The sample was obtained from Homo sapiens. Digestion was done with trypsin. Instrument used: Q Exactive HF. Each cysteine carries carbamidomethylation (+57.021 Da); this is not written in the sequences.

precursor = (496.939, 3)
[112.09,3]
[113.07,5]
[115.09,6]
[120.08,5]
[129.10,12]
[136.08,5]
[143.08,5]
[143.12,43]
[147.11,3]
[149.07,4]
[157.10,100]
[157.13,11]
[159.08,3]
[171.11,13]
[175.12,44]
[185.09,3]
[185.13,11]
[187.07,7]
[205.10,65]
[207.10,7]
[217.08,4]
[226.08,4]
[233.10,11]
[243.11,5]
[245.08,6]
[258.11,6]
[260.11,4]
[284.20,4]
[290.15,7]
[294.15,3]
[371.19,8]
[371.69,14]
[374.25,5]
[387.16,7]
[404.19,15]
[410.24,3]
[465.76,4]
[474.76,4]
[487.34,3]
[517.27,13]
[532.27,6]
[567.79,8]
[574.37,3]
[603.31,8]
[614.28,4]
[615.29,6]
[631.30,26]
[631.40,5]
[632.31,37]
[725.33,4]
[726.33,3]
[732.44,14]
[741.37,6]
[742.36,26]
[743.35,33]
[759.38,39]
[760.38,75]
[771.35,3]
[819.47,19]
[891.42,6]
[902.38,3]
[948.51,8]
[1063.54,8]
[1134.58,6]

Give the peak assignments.
y(1): 175.12
y(3): 374.25
y(4): 487.34
y(5): 574.37
y(7): 732.44
y(8): 819.47
y(8)^2: 410.24
y(9): 948.51
y(9)^2: 474.76
y(10): 1063.54
y(10)^2: 532.27
y(11): 1134.58
y(11)^2: 567.79
y(12)^2: 603.31
b(2): 171.11
b(3): 284.20
y(9)-H2O^2: 465.76
a(2): 143.12
int. AAD: 258.11
imm. R-NH3: 112.09

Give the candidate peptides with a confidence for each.
1) GILAADESTGSIAKR | confident